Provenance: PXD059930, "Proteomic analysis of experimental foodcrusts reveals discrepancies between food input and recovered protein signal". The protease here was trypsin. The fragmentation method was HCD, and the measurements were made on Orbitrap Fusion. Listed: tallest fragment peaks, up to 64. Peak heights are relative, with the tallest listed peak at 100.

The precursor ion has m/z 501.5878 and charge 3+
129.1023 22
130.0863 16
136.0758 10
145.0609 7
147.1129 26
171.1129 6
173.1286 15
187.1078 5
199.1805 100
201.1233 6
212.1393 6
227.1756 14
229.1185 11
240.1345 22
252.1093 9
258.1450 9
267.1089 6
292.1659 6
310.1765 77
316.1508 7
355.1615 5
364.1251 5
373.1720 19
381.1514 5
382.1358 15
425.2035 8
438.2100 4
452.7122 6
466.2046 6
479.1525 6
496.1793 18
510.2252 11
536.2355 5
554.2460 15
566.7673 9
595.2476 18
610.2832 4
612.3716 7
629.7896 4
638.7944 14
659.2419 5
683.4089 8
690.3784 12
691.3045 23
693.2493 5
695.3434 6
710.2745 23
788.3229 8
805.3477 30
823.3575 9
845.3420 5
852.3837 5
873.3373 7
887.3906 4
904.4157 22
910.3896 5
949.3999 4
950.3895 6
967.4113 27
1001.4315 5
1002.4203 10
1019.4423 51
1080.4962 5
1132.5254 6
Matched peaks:
  129.1023 y1-H2O
  130.0863 y1-NH3
  136.0758 immonium Y
  145.0609 int(GS)
  147.1129 y1
  171.1129 int(LG)
  173.1286 int(SI-CO)
  199.1805 a2
  201.1233 int(SI)
  227.1756 b2
  229.1185 int(ID)
  240.1345 int(LGS-H2O)
  252.1093 int(NH)
  258.1450 int(LGS)
  267.1089 int(HE)
  292.1659 y2-H2O
  310.1765 y2
  316.1508 int(SID)
  364.1251 int(HED-H2O)
  373.1720 int(GSID)
  381.1514 int(NHE)
  382.1358 int(HED)
  425.2035 y3
  452.7122 y7++
  466.2046 int(DVNH)
  496.1793 int(NHED)
  510.2252 y8++
  536.2355 y4-H2O
  554.2460 y4
  566.7673 y9++
  610.2832 y10++
  629.7896 y11-H2O++
  638.7944 y11++
  691.3045 y5
  788.3229 y6-NH3
  805.3477 y6
  887.3906 y7-NH3
  904.4157 y7
  1001.4315 y8-H2O
  1002.4203 y8-NH3
  1019.4423 y8
  1132.5254 y9
Hits:
1) LLGSIDVNHEDYK	high
Chemical formula: C66H103N17O23; Matched intensity: 78%; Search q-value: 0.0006; Residues whose order the peaks leave open: none